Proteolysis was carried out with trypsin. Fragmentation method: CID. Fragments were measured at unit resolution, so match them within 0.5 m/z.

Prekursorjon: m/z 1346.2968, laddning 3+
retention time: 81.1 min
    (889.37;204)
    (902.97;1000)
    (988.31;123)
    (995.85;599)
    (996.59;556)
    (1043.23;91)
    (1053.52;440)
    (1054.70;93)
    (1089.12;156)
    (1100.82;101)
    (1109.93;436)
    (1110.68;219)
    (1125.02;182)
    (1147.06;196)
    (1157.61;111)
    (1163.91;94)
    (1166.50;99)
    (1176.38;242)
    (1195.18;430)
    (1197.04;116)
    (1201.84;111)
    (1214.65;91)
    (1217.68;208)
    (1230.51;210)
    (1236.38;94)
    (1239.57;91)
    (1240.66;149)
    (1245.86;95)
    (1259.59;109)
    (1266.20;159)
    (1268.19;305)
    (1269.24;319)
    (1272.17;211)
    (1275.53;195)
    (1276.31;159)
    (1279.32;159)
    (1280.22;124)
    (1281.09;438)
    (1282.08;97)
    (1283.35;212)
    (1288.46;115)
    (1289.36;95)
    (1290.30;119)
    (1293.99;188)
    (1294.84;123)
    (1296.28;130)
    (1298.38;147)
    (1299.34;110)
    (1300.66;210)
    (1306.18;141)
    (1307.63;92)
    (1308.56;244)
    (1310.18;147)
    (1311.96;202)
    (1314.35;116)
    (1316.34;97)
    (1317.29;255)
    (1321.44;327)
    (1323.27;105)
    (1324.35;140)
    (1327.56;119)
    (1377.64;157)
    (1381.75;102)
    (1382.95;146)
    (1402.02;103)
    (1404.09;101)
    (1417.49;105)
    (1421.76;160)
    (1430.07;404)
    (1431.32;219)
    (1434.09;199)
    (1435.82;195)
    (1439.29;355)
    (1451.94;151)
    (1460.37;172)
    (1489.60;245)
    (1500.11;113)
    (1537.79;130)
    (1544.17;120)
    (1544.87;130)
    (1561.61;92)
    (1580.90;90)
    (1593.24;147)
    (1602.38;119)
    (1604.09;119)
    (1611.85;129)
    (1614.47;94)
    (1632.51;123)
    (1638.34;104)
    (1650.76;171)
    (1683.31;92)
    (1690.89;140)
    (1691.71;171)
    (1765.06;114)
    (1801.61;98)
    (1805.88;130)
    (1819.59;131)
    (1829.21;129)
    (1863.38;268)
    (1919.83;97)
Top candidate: [Gln->pyro-Glu]-QAIDDDC[Carbamidomethyl]NQTGQM[Oxidation]TAGLLDWPQGTFASQVTLEGDKVK
How sure: 90%
Calculated mass: 4035.8466 Da
Explained intensity: 22%
Backbone bonds with an ion: 9 of 36
Order not shown by the fragments: Q1-Q9, T10-M13, T14-A15, G16-L17, P21-T24, F25-V29, T30-K37
Ions assigned:
mz,ion
889.37,y8
902.97,y17++
995.85,y18++
1043.23,b9
1053.52,y19++
1109.93,y20++
1195.18,y22++
1281.09,y24++
1308.56,b24++
1421.76,y13